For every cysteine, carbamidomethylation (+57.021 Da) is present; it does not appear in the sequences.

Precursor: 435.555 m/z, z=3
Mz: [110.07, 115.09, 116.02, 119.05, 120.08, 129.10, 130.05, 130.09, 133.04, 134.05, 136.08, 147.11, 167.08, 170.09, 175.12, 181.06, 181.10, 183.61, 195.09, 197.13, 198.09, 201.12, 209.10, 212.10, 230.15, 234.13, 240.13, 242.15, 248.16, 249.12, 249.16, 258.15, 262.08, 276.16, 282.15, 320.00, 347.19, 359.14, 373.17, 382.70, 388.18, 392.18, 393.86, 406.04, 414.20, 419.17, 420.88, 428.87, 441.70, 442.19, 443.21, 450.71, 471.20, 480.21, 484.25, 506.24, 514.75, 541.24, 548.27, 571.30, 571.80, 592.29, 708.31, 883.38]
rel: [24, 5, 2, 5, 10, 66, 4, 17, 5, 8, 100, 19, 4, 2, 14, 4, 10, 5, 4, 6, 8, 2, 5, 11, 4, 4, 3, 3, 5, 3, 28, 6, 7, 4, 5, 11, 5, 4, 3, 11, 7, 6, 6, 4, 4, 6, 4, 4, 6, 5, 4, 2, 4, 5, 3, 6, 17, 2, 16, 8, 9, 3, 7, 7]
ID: YLKQQCHAQ(deam)K
Assignment confidence: 0.99
Modifications: deamidation on Q9 | Monoisotopic mass: 1303.6343 Da | Matched intensity: 56% | From protein: Carboxymethylenebutenolidase homolog (CMBL, Q96DG6) | Position in protein: 116-125 | Neutral mass: 1303.643 Da | Order taken from the database: Q4-C6
Fragment assignments:
H immonium: 110.07
y1-H2O: 129.10
y1-NH3: 130.09
C(cam) immonium: 133.04
Y immonium: 136.08
y1: 147.11
internal-HA: 209.10
a2: 249.16
y2-H2O: 258.15
y2: 276.16
y3: 347.19
y7-NH3++: 442.19
y7++: 450.71
y4: 484.25
y8++: 514.75
y9++: 571.30
y9++ M+1: 571.80
y7-NH3: 883.38

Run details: Material from Homo sapiens was analysed. Conditions of this sample: method: Q Exactive, LC-MS/MS. Cleavage enzyme: trypsin. Fragmentation type: HCD.